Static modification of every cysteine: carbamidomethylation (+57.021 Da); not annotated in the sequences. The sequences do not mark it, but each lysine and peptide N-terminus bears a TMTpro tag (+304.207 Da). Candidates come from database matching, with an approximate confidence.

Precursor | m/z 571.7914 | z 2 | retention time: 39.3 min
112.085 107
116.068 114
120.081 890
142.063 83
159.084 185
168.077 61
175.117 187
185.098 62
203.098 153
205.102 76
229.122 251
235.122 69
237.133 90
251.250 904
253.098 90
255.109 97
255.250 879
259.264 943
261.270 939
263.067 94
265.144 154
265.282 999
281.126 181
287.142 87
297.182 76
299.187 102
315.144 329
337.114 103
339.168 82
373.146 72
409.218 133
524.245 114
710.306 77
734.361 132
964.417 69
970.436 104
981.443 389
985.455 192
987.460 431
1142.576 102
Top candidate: QGEDFSR (prob. 0.95)
Theoretical neutral mass: 1141.5688 Da | Precursor error: -0.5 ppm | Bond coverage: 4 of 6 | Protein: Golgi integral membrane protein 4 (Golim4, G3HQ97) | Protein's organism: Cricetulus griseus | Order not shown by the fragments: G2-E3, F5-S6
Assigned peaks:
* 112.085 = immonium R-NH3
* 120.081 = immonium F
* 175.117 = y1
* 409.218 = y3
* 524.245 = y4
* 710.306 = y6
* 734.361 = b4
* 1142.576 = precursor

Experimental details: Sample species: Cricetulus griseus. Sample conditions: run type: fraction series; strain: CHO-K1 GS; material: cells; extract: tryptic peptides, high pH reversed-phase fraction; fraction: fraction 1. Digestion: trypsin. MS used: timsTOF Pro.